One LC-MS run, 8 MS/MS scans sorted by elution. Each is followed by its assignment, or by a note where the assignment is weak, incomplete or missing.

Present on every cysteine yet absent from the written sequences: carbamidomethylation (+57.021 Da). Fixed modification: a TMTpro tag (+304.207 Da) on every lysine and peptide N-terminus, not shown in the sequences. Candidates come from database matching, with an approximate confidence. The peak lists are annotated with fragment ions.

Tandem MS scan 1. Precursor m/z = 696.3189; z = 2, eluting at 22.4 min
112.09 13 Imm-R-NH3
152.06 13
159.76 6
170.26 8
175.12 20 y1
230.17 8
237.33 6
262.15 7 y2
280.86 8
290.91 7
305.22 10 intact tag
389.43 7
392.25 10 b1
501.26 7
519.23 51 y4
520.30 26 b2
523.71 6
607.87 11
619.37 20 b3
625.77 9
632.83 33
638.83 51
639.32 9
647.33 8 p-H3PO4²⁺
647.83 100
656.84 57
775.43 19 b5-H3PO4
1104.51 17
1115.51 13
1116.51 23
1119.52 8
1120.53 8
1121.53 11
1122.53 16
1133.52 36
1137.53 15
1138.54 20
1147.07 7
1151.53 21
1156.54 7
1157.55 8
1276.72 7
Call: SQVSS[Phospho]PCSR
P(correct): 0.90
Competing matches: SQVS[Phospho]SPCSR (0.10)
Mods: phosphorylation on S5; Backbone bonds with an ion: 6 of 8

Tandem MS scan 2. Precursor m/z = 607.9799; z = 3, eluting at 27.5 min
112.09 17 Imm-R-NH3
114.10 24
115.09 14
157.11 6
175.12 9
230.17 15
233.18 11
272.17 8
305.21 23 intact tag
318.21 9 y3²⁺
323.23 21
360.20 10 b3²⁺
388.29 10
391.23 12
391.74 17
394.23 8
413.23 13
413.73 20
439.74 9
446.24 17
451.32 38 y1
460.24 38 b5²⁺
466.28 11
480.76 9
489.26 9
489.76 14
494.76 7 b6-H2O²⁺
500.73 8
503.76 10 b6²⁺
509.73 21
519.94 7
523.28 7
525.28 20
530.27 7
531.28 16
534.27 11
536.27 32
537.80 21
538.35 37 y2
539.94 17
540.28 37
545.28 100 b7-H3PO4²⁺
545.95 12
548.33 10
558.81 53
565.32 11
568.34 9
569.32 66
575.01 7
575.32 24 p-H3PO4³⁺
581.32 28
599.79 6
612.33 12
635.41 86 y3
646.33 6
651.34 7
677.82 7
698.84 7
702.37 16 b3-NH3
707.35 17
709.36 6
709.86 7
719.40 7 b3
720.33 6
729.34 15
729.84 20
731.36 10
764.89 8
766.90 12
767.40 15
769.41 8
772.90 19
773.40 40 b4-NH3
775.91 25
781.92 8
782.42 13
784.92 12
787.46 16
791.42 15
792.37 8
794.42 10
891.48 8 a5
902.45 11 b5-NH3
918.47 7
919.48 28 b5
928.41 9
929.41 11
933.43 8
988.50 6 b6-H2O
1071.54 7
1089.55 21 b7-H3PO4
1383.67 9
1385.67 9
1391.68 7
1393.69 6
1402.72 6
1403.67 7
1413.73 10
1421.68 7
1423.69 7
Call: REEAEST[Phospho]PSK
P(correct): 0.50
Competing matches: REEAES[Phospho]TPSK (0.45)

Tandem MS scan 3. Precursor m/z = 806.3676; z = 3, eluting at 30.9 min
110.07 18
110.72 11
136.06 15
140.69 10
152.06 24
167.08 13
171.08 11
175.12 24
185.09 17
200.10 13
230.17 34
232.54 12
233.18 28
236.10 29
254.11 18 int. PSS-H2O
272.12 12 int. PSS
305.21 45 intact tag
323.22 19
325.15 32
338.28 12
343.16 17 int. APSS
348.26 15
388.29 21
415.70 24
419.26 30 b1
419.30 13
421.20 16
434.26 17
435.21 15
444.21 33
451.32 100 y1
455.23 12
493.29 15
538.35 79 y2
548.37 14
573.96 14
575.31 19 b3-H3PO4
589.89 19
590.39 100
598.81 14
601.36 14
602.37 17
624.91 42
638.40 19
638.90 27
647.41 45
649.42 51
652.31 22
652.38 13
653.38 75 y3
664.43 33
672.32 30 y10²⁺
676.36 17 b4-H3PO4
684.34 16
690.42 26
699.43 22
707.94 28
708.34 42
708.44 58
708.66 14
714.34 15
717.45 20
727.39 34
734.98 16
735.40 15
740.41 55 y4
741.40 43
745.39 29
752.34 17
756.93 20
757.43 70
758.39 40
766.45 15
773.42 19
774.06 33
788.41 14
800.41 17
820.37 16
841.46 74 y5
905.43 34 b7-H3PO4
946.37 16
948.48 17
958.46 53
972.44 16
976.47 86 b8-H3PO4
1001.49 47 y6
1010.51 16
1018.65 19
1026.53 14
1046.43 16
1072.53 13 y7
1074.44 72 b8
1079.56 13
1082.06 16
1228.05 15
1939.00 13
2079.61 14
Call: NS[Phospho]STGDGAPSSACTSDSK
P(correct): 0.50
Competing matches: NSS[Phospho]TGDGAPSSACTSDSK (0.40); NSST[Phospho]GDGAPSSACTSDSK (0.05)

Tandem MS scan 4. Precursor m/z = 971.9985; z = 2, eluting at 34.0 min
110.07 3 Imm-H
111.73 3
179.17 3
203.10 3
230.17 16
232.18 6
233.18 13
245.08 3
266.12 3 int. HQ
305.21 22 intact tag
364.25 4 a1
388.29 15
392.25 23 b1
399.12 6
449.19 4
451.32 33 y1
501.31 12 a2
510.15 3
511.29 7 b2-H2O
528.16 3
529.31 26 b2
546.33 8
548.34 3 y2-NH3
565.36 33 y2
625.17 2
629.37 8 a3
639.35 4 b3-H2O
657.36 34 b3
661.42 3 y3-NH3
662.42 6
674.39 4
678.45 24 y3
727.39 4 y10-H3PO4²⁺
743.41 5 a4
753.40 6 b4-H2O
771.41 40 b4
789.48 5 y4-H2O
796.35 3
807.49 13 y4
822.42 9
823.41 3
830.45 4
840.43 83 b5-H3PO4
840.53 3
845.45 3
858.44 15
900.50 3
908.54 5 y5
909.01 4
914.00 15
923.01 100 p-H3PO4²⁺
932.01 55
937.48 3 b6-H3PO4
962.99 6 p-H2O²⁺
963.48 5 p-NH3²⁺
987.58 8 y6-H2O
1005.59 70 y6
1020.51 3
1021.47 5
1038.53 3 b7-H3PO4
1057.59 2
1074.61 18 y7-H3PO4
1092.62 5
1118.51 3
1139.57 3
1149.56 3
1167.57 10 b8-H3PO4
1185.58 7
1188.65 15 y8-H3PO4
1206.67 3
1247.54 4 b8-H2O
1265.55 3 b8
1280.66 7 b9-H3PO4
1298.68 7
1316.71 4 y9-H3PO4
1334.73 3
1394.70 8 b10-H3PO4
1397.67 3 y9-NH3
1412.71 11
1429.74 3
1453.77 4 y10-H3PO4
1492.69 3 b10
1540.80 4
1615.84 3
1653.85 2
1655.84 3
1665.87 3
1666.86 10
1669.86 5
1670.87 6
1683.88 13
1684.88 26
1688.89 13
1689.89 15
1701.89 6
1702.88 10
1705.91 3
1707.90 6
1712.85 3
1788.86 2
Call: SHQNS[Phospho]PTELNK
P(correct): 0.99
Mods: phosphorylation on S5; Backbone bonds with an ion: 10 of 10; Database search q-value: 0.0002

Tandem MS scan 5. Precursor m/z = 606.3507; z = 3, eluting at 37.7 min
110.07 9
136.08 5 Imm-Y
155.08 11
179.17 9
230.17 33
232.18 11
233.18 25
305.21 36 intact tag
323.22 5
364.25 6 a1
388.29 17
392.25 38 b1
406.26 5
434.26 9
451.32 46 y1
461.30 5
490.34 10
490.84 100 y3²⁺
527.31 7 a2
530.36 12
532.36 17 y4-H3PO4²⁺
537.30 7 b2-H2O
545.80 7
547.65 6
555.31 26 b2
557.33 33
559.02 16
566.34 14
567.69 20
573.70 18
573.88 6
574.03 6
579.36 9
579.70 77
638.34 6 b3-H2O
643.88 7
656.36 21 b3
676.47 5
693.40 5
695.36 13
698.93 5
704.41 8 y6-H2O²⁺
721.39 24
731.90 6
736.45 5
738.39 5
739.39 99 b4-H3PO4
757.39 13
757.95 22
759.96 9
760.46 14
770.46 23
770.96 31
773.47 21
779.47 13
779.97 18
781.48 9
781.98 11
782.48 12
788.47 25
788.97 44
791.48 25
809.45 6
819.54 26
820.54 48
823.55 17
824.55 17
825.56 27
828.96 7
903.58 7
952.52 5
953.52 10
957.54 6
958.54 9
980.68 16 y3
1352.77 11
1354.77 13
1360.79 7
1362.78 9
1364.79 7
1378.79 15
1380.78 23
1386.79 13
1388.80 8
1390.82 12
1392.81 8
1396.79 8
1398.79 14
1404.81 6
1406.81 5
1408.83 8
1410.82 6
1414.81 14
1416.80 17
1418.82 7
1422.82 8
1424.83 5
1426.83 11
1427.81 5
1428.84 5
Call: SYTT[Phospho]PKK
P(correct): 0.70

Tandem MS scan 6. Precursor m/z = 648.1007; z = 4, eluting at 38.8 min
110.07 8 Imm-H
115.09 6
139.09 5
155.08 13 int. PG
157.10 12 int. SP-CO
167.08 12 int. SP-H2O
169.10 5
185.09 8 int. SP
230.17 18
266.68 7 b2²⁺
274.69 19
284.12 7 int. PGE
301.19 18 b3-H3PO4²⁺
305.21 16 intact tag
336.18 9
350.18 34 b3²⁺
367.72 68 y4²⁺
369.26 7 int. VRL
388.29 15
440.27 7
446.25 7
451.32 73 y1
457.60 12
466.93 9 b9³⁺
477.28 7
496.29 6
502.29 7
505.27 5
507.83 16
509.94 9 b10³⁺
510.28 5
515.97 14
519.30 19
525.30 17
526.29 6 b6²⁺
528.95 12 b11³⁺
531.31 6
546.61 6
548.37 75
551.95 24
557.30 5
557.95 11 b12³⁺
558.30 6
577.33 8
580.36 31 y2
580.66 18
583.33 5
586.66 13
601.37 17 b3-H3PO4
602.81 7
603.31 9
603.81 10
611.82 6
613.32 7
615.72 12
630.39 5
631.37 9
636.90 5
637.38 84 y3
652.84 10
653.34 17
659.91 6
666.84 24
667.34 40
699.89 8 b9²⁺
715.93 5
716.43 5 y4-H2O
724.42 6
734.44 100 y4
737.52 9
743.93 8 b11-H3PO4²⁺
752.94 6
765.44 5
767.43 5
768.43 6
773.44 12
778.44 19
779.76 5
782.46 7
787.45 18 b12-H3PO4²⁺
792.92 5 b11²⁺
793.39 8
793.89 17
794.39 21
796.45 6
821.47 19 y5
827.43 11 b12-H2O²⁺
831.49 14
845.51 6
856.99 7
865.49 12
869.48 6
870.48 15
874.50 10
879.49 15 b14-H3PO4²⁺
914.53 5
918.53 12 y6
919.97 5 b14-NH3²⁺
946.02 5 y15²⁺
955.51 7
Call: ARS[Phospho]PVRLPHEGSPSPGEK
P(correct): 0.99
Mods: phosphorylation on S3; Backbone bonds with an ion: 12 of 17; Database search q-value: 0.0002

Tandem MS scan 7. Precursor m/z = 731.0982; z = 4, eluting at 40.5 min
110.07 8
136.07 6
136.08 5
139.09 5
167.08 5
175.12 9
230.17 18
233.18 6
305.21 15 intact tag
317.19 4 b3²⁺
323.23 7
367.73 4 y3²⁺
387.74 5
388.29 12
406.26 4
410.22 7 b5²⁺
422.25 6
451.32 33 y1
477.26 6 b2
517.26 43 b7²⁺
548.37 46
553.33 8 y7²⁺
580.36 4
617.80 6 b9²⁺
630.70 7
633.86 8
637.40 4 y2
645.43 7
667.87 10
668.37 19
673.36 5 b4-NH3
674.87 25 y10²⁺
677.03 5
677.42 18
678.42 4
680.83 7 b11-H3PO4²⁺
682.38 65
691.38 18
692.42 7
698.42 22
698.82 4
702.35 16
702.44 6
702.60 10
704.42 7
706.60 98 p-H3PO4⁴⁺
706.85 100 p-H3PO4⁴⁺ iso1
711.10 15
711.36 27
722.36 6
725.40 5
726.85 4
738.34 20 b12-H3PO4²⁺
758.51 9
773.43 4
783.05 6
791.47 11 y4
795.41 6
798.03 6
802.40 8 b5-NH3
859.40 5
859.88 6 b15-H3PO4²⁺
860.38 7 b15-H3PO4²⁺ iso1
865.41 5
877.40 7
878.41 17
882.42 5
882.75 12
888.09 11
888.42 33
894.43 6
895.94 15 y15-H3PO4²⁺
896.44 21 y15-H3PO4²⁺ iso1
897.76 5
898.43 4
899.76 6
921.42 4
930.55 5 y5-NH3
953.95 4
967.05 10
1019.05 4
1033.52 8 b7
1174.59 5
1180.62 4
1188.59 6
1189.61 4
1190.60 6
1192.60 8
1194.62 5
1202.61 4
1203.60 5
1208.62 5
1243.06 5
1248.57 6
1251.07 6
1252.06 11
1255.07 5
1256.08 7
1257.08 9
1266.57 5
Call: GDRGEVDSNGS[Phospho]DGGEASRGPWK
P(correct): 0.95
Competing matches: GDRGEVDS[Phospho]NGSDGGEASRGPWK (0.05)
Mods: phosphorylation on S11; Backbone bonds with an ion: 11 of 21; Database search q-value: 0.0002

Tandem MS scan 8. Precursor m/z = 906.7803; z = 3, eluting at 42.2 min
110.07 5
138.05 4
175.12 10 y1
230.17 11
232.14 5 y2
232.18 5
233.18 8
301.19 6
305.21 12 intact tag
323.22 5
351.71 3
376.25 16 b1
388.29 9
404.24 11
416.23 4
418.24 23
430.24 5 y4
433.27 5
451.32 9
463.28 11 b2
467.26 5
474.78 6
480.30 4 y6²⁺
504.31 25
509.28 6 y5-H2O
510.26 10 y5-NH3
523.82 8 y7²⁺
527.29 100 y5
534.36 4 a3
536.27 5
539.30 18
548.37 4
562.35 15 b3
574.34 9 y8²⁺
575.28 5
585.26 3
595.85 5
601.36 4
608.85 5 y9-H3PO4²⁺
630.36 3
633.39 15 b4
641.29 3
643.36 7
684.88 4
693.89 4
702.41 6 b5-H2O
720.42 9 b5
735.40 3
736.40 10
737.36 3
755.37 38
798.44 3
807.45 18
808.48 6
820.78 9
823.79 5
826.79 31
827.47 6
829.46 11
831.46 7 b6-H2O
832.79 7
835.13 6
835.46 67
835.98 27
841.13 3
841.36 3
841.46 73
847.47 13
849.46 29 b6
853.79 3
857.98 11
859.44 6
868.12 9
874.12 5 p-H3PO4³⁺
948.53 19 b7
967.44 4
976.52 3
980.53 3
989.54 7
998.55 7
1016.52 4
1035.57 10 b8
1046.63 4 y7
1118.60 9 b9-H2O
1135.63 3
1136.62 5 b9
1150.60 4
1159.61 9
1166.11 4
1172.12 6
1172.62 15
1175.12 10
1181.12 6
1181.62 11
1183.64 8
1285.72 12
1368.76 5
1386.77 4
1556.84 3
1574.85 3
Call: ASVASEVSTTS[Phospho]S[Phospho]TSKPPTGR
P(correct): 0.65
Competing matches: ASVASEVSTT[Phospho]SS[Phospho]TSKPPTGR (0.10); ASVASEVSTTS[Phospho]ST[Phospho]SKPPTGR (0.10); ASVASEVST[Phospho]TSS[Phospho]TSKPPTGR (0.05)

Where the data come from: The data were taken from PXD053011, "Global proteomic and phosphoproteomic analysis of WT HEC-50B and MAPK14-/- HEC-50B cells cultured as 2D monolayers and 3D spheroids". Sampled organism(s): Homo sapiens. Sample conditions: strain: HEC-50B; material: cells; time: 12 days culture; extract: phosphopeptides (Fe-NTA enrichment); mixed conditions: wild type and MAPK14 knockout, 2D monolayer and 3D spheroid; fraction: 1. Proteins were subjected to digestion with trypsin. The spectra come from Orbitrap Exploris 480, and fragmentation was by HCD.